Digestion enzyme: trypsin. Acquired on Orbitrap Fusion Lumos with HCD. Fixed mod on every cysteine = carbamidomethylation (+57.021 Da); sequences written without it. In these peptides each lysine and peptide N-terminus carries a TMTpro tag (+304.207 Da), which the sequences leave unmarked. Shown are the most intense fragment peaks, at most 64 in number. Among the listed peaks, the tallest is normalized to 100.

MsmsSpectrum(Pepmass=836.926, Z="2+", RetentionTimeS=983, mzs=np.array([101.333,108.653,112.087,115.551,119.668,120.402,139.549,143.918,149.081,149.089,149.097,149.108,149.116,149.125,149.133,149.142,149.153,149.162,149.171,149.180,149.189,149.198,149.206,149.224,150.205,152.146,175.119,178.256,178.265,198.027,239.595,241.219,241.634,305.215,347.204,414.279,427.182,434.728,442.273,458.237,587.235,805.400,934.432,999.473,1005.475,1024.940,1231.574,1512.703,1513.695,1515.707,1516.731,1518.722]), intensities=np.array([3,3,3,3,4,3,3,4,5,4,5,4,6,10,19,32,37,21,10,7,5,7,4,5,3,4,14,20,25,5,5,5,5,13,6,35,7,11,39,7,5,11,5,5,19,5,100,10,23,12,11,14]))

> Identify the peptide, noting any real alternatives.
HPEAEMAQNSVR (prob. 0.99)

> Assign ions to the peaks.
112.087 imm. R-NH3 | 175.119 y1 | 305.215 cleaved tag | 414.279 a1 | 427.182 int. PEAE | 442.273 b1 | 458.237 y4-NH3 | 805.400 y7 | 934.432 y8 | 999.473 b6 | 1005.475 y9 | 1231.574 y11

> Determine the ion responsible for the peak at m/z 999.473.
The ion observed at m/z 999.473 is b6. It represents the first 6 residues (HPEAEM), charge 1+.

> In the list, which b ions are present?
b1 and b6.

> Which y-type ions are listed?
y1, y7, y8, y9 and y11.